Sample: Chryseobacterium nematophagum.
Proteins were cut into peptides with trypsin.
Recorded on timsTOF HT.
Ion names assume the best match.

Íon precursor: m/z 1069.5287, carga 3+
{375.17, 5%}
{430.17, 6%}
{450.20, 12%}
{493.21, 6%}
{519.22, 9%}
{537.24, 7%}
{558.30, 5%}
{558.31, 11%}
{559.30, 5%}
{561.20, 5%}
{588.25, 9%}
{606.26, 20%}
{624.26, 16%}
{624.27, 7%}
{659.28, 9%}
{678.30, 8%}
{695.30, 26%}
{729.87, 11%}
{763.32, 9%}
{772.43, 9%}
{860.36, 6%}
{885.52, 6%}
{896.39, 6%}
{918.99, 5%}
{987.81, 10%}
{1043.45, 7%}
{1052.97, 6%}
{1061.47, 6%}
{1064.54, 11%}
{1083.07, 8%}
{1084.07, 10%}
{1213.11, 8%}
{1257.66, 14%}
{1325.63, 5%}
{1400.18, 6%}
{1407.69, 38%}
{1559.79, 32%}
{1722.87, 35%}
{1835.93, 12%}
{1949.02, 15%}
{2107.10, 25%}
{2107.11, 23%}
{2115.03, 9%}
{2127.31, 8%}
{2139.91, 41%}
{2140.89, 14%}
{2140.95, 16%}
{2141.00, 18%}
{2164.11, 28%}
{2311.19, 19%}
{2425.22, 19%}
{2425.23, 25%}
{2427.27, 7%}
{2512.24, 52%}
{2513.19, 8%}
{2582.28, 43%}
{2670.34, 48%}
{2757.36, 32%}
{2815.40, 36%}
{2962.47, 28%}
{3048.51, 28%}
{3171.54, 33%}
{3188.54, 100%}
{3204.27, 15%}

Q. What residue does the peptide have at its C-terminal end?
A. Arginine, R.

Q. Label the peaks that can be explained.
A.
375.17  b4-H2O
450.20  b5
519.22  b6-H2O
537.24  b6
558.30  y6
606.26  b7-H2O
624.26  b7
695.30  b8
729.87  y14++
772.43  y8
885.52  y9
896.39  b10
1043.45  b11
1213.11  y23++
1400.18  b28-H2O++
1407.69  y28++
1559.79  y15
1722.87  y16
1835.93  y17
1949.02  y18
2107.10  y20
2164.11  y21
2311.19  y22
2425.23  y23
2512.24  y24
2670.34  y26
2757.36  y27
3048.51  y30

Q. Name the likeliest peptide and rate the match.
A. TGSFGSSASNFGSALIYTC(cam)GNNKITLPATGGR
Reliability: 99%